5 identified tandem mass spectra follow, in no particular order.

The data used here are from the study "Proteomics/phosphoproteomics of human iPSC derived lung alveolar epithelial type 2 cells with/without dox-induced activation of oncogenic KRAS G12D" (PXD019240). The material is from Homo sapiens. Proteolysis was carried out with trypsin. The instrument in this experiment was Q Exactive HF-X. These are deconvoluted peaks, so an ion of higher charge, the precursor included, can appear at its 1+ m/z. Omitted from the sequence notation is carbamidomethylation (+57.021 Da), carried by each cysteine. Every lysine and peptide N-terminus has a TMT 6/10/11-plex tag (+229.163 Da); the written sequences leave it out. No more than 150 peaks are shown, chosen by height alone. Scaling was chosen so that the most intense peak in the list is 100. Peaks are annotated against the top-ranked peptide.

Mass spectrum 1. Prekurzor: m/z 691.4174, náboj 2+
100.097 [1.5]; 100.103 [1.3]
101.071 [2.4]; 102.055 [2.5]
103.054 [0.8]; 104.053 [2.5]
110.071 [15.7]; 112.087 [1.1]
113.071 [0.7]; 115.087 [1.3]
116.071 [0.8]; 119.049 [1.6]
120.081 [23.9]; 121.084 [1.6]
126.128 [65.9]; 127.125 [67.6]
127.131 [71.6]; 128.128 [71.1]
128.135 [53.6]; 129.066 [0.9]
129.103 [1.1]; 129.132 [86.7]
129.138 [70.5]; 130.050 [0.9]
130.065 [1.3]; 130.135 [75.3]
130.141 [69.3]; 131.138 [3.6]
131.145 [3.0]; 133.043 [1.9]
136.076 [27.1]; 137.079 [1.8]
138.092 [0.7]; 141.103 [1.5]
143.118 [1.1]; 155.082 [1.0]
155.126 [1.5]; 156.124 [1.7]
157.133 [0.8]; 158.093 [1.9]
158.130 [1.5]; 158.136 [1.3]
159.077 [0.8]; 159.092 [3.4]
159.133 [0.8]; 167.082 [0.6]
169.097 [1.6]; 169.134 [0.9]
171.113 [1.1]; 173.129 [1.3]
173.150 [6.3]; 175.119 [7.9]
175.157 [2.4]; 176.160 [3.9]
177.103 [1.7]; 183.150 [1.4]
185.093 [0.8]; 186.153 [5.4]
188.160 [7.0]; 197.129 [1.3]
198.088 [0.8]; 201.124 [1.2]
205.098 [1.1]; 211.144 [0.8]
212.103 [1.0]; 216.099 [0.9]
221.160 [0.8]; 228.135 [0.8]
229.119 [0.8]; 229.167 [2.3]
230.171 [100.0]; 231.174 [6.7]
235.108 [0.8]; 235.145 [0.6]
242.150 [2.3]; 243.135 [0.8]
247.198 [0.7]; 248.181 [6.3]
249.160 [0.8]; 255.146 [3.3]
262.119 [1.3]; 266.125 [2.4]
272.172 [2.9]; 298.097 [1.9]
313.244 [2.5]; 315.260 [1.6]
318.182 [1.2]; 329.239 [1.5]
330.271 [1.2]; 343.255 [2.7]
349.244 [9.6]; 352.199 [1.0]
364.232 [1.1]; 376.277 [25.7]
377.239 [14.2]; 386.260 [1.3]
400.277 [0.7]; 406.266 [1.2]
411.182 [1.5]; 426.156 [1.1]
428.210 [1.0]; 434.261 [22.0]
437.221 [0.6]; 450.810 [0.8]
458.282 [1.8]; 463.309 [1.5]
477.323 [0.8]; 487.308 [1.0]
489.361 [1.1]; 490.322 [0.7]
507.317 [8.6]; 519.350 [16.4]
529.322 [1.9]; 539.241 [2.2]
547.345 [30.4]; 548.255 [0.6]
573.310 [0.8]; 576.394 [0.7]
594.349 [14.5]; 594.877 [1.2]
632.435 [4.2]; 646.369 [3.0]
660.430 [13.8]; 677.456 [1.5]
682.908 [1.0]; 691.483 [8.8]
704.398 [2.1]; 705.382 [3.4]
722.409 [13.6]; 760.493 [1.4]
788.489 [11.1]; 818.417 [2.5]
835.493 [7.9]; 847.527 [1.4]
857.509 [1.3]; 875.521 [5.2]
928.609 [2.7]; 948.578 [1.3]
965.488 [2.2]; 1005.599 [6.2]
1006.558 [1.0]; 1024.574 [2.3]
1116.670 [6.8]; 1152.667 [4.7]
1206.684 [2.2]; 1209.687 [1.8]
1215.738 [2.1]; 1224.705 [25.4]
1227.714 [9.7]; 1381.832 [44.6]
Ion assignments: 376.277: y(1) +K; 507.317: y(2) +M; 594.349: y(3) +S; 722.409: y(4) +Q; 835.493: y(5) +I; 948.578: y(6) +L; 1005.599: y(7) +G; 377.239: b(1) +F; 434.261: b(2) +G; 547.345: b(3) +L; 660.430: b(4) +I; 788.489: b(5) +Q; 875.521: b(6) +S; 1006.558: b(7) +M; 704.398: y(4)-H2O; 705.382: y(4)-NH3; 857.509: b(6)-H2O; 349.244: a(1); 406.266: a(2); 519.350: a(3); 632.435: a(4); 760.493: a(5); 847.527: a(6); 682.908: p-NH3++; 1381.832: p; 101.071: immonium Q; 104.053: immonium M; 120.081: immonium F; 230.171: whole tag; 126.128: reporter ion; 127.125: reporter ion; 127.131: reporter ion; 128.128: reporter ion; 128.135: reporter ion; 129.132: reporter ion; 129.138: reporter ion; 130.135: reporter ion; 130.141: reporter ion; 131.138: reporter ion; 131.145: reporter ion; 121.084: immonium F iso1; 231.174: whole tag iso1
First choice: FGLIQSMK
Est. probability: 99%

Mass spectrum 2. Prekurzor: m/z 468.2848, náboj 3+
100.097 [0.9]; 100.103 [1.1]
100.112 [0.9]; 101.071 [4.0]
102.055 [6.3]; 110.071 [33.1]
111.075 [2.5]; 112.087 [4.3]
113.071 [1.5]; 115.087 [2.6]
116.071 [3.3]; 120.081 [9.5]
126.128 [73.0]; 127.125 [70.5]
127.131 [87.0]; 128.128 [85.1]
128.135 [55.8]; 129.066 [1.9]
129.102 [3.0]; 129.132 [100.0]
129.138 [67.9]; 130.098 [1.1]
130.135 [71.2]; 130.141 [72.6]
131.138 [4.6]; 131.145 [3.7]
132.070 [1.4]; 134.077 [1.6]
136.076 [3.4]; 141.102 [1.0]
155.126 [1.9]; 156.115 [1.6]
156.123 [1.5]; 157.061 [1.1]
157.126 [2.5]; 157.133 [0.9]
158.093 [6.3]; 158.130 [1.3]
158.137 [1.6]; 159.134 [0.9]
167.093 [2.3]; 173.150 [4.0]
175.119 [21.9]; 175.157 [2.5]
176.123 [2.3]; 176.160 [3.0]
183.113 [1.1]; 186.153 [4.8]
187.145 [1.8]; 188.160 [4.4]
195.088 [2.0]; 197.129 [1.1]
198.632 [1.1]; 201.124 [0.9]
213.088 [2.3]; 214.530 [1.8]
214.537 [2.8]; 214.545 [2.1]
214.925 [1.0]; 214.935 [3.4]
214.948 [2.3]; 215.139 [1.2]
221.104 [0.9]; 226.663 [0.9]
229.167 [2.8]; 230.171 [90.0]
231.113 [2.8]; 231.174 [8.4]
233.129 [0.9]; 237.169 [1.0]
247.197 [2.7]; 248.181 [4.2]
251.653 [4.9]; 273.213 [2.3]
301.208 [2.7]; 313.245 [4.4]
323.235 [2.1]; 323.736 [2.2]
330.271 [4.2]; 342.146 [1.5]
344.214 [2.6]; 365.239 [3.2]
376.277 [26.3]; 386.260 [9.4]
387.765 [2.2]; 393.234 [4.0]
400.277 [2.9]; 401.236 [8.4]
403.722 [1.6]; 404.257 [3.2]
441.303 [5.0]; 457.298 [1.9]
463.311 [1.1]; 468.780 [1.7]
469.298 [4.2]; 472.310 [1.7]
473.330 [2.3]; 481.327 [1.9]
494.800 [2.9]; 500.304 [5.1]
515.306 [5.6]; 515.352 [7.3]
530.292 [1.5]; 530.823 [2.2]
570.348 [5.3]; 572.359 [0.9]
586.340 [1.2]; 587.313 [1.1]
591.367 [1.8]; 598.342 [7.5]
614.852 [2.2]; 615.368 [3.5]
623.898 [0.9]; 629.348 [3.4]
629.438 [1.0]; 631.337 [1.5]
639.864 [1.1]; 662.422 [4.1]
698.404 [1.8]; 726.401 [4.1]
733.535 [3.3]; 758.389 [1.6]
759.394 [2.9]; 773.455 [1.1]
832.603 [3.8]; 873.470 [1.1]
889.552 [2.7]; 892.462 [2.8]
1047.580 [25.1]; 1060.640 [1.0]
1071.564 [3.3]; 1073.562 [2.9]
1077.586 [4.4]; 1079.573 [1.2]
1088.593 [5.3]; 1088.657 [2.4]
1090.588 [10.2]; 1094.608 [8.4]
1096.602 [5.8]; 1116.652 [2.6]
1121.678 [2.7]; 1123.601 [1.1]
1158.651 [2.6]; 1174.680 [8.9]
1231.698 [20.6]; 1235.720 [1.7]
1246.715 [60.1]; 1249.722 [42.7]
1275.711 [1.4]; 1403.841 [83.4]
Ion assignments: 175.119: y(1) +R; 323.235: y(3)++ +IK; 344.214: b(1) +N; 401.236: b(2) +G; 500.304: b(3) +V; 629.348: b(4) +E; 758.389: b(5) +E; 158.093: y(1)-NH3; 515.352: y(2)-NH3; 472.310: a(3); 102.055: immonium E; 112.087: immonium R-NH3; 230.171: whole tag; 126.128: reporter ion; 127.125: reporter ion; 127.131: reporter ion; 128.128: reporter ion; 128.135: reporter ion; 129.132: reporter ion; 129.138: reporter ion; 130.135: reporter ion; 130.141: reporter ion; 131.138: reporter ion; 131.145: reporter ion; 176.123: y(1) iso1; 231.174: whole tag iso1
First choice: NGVEEIKR
Est. probability: 90%

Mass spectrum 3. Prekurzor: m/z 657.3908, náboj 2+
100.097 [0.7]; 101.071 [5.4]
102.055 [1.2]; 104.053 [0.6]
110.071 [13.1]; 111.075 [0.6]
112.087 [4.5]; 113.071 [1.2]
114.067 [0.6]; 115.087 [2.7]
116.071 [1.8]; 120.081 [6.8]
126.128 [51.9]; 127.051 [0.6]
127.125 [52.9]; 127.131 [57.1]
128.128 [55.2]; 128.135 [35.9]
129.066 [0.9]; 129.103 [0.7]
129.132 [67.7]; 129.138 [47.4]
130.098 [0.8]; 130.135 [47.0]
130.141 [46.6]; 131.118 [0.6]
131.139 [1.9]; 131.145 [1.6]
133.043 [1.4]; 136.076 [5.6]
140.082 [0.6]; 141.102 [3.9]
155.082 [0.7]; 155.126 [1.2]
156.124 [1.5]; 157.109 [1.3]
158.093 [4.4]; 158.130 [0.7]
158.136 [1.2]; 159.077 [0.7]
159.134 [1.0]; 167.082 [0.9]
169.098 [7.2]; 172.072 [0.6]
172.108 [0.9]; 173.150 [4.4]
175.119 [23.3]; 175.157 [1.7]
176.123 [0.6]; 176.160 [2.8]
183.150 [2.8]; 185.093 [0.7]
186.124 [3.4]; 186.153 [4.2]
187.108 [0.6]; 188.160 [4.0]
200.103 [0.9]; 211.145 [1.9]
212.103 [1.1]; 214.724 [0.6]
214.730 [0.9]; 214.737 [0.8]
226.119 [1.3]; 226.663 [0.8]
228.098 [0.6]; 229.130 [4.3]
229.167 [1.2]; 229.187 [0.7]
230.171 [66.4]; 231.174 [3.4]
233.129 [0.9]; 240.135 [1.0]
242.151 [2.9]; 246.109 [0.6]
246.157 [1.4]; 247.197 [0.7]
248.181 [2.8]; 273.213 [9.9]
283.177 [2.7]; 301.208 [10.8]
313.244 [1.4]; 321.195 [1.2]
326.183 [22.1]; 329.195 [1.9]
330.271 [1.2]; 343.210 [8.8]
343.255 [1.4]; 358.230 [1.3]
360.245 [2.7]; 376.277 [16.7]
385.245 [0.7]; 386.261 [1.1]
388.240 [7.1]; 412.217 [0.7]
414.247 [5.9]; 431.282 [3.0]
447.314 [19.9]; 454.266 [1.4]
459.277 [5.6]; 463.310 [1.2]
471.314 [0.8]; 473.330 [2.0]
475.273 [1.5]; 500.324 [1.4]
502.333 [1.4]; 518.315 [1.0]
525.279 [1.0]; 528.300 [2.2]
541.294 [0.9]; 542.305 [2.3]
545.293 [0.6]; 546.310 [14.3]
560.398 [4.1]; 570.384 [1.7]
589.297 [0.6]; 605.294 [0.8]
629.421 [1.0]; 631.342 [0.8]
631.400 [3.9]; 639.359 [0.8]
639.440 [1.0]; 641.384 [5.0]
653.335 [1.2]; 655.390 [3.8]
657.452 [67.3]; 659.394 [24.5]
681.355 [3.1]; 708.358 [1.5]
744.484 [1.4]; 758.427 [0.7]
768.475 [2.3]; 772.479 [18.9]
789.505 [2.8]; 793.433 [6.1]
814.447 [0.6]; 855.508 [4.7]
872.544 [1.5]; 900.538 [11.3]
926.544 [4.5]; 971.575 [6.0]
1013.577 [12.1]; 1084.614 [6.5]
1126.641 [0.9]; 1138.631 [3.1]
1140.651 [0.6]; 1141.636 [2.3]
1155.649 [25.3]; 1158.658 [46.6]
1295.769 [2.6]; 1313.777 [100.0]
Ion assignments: 175.119: y(1) +R; 246.157: y(2) +A; 343.210: y(3) +P; 414.247: y(4) +A; 542.305: y(5) +Q; 655.390: y(6) +L; 768.475: y(7) +L; 855.508: y(8) +S; 926.544: y(9) +A; 1013.577: y(10) +S; 301.208: b(1) +A; 388.240: b(2) +S; 459.277: b(3) +A; 546.310: b(4) +S; 659.394: b(5) +L; 772.479: b(6) +L; 900.538: b(7) +Q; 971.575: b(8) +A; 157.109: y(1)-H2O; 158.093: y(1)-NH3; 229.130: y(2)-NH3; 326.183: y(3)-NH3; 525.279: y(5)-NH3; 528.300: b(4)-H2O; 641.384: b(5)-H2O; 273.213: a(1); 360.245: a(2); 431.282: a(3); 518.315: a(4); 631.400: a(5); 744.484: a(6); 872.544: a(7); 1313.777: p; 228.098: int. SAS-H2O; 240.135: int. APA; 246.109: int. SAS; 385.245: int. ASLL; 101.071: immonium Q; 112.087: immonium R-NH3; 230.171: whole tag; 126.128: reporter ion; 127.125: reporter ion; 127.131: reporter ion; 128.128: reporter ion; 128.135: reporter ion; 129.132: reporter ion; 129.138: reporter ion; 130.135: reporter ion; 130.141: reporter ion; 131.139: reporter ion; 131.145: reporter ion; 176.123: y(1) iso1; 231.174: whole tag iso1
First choice: ASASLLQAPAR
Est. probability: 99%

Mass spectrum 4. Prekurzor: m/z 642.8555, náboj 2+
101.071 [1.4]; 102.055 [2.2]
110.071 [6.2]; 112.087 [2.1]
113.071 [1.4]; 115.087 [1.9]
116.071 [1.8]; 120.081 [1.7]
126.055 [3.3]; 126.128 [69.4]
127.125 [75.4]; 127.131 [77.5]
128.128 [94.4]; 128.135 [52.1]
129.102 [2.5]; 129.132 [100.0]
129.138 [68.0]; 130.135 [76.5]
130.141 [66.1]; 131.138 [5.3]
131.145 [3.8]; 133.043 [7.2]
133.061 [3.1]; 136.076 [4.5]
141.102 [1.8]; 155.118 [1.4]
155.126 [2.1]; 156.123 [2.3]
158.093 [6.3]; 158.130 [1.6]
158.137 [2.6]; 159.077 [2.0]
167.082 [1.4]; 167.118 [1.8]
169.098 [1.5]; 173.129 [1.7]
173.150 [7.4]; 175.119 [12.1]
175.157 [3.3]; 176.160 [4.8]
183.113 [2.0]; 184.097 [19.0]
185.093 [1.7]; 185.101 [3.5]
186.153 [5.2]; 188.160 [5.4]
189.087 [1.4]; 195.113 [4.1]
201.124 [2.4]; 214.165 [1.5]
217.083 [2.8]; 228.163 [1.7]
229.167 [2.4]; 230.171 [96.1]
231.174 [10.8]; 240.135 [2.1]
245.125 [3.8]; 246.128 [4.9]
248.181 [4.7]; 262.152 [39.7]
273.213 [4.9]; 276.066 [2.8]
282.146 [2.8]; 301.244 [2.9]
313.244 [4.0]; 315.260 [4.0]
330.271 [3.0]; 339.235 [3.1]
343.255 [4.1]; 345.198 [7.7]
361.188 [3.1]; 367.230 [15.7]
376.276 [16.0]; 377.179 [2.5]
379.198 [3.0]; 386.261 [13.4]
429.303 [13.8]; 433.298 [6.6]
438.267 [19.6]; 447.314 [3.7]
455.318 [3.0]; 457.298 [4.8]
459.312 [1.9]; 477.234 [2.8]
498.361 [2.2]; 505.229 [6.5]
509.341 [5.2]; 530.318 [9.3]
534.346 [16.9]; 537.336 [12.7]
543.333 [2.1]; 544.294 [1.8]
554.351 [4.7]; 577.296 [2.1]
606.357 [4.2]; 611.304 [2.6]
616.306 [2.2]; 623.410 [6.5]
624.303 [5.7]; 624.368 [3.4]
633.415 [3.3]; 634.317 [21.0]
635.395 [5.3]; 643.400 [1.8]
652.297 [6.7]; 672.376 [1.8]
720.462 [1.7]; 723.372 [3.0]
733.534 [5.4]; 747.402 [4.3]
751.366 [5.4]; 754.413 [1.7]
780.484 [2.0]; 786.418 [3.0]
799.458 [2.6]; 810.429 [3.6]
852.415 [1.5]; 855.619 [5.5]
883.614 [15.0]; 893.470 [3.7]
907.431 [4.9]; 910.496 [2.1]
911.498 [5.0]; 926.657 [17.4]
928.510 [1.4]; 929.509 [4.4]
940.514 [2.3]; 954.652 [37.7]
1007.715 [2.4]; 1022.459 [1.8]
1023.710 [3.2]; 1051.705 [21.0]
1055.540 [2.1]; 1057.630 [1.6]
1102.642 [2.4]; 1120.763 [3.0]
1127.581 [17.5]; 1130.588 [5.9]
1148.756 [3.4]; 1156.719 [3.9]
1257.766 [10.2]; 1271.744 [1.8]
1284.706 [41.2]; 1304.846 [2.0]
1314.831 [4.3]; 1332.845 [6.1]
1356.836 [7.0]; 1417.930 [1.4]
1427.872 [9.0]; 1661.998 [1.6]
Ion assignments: 376.276: y(1) +K; 433.298: y(2) +G; 534.346: y(3) +T; 633.415: y(4) +V; 780.484: y(5) +F; 940.514: y(6) +C; 345.198: b(1) +D; 505.229: b(2) +C; 652.297: b(3) +F; 751.366: b(4) +V; 852.415: b(5) +T; 477.234: a(2); 624.303: a(3); 723.372: a(4); 1284.706: p; 120.081: immonium F; 133.043: immonium C(cam); 230.171: whole tag; 126.128: reporter ion; 127.125: reporter ion; 127.131: reporter ion; 128.128: reporter ion; 128.135: reporter ion; 129.132: reporter ion; 129.138: reporter ion; 130.135: reporter ion; 130.141: reporter ion; 131.138: reporter ion; 131.145: reporter ion; 231.174: whole tag iso1
First choice: DCFVTGK
Est. probability: 90%

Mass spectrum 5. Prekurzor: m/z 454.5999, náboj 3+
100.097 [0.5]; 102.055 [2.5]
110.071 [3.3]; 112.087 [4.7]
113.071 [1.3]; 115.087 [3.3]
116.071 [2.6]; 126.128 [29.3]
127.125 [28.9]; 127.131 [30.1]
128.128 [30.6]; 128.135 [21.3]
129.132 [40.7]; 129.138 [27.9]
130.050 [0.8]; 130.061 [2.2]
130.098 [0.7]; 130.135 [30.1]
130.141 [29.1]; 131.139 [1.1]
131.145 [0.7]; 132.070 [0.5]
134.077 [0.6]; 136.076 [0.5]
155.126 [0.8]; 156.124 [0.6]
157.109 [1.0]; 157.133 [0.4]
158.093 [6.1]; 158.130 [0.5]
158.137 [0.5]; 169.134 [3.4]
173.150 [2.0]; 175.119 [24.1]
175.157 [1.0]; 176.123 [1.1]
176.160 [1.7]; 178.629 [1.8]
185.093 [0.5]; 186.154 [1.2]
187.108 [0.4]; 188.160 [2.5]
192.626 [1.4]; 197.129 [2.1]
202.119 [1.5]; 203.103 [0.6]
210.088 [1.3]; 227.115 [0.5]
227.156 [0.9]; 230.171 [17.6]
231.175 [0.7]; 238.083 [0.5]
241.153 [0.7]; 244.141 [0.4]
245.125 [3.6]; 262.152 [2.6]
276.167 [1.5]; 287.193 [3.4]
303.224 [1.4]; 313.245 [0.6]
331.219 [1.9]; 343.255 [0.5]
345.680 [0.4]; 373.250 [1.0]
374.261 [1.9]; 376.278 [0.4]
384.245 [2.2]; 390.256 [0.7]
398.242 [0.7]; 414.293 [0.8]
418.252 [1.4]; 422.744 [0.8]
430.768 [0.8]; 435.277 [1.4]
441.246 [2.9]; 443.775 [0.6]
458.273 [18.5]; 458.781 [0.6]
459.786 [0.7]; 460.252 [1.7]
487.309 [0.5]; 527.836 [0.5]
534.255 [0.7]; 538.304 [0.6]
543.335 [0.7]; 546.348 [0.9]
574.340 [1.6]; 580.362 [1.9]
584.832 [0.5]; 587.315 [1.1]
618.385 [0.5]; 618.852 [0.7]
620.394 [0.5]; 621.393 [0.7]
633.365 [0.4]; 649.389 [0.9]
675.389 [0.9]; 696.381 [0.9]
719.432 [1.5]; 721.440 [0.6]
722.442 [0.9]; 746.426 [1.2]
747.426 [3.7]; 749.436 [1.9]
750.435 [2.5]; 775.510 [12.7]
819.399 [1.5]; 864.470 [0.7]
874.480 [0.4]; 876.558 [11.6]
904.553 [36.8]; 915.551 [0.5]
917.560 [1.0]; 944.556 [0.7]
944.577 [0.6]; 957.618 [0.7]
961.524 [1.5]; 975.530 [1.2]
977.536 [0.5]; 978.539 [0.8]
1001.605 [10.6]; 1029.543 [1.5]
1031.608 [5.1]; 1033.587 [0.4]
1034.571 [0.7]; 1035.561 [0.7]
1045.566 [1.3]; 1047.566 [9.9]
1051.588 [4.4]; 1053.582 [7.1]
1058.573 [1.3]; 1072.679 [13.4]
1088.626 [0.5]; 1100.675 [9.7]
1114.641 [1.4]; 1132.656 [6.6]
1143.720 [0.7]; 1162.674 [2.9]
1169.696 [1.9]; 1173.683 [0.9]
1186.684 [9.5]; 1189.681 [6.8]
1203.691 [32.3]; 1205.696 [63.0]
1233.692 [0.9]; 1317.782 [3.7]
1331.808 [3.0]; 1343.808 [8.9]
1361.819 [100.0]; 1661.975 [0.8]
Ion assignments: 175.119: y(1) +R; 262.152: y(2) +S; 460.252: y(4) +PT; 538.304: y(10)++; 287.193: b(1) +G; 384.245: b(2) +P; 649.389: b(5) +PPA; 157.109: y(1)-H2O; 158.093: y(1)-NH3; 244.141: y(2)-H2O; 245.125: y(2)-NH3; 696.381: y(6)-NH3; 864.470: y(8)-NH3; 961.524: y(9)-NH3; 1058.573: y(10)-NH3; 621.393: a(5); 112.087: immonium R-NH3; 230.171: whole tag; 126.128: reporter ion; 127.125: reporter ion; 127.131: reporter ion; 128.128: reporter ion; 128.135: reporter ion; 129.132: reporter ion; 129.138: reporter ion; 130.135: reporter ion; 130.141: reporter ion; 131.139: reporter ion; 131.145: reporter ion; 176.123: y(1) iso1; 231.175: whole tag iso1
First choice: GPPPAPRPTSR
Est. probability: 90%